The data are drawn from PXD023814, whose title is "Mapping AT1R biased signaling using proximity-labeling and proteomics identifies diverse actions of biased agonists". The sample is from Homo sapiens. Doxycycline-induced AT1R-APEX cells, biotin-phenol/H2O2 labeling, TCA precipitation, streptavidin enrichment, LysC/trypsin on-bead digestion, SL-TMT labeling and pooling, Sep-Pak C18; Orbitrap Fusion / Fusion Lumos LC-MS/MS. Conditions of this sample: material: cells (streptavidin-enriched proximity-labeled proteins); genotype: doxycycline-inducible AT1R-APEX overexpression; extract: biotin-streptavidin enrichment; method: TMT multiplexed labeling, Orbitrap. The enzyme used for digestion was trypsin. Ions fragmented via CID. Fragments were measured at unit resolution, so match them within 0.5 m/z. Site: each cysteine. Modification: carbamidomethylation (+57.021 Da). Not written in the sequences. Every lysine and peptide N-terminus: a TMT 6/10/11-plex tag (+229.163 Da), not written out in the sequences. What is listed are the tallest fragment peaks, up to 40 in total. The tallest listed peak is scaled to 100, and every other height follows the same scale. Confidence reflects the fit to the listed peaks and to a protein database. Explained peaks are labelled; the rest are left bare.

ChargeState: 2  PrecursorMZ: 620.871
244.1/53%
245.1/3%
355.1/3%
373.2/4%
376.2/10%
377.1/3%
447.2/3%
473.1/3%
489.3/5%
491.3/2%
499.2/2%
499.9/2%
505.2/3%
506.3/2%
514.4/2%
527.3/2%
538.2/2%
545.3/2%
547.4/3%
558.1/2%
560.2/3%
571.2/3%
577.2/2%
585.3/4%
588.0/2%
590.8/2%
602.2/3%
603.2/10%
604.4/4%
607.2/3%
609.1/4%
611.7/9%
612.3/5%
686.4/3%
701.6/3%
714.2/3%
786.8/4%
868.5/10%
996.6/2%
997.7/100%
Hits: unassigned
Precursor neutral mass: 1239.727 Da